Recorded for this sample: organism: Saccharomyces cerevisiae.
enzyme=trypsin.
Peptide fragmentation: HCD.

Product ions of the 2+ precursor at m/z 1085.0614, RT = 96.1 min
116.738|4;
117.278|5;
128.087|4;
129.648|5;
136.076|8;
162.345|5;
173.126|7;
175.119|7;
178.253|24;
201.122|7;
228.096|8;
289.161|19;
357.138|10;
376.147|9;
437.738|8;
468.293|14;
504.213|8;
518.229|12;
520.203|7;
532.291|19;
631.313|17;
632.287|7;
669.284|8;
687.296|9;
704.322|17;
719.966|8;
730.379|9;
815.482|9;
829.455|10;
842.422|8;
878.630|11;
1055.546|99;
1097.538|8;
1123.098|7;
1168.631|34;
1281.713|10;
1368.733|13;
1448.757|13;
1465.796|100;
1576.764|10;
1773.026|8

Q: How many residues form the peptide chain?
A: Peptide length = 20 residues.

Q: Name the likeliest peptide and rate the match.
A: SLSSSNQPSLLPEVVLNDNR
P(correct): 99%

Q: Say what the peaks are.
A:
- 175.119: y1
- 289.161: y2
- 518.229: y4
- 631.313: y5
- 730.379: y6
- 829.455: y7
- 1055.546: y9
- 1168.631: y10
- 1281.713: y11
- 1368.733: y12
- 1465.796: y13
- 201.122: b2
- 704.322: b7
- 1448.757: y13-NH3
- 687.296: b7-NH3
- 1097.538: b11-NH3
- 173.126: a2
- 376.147: internal SSSN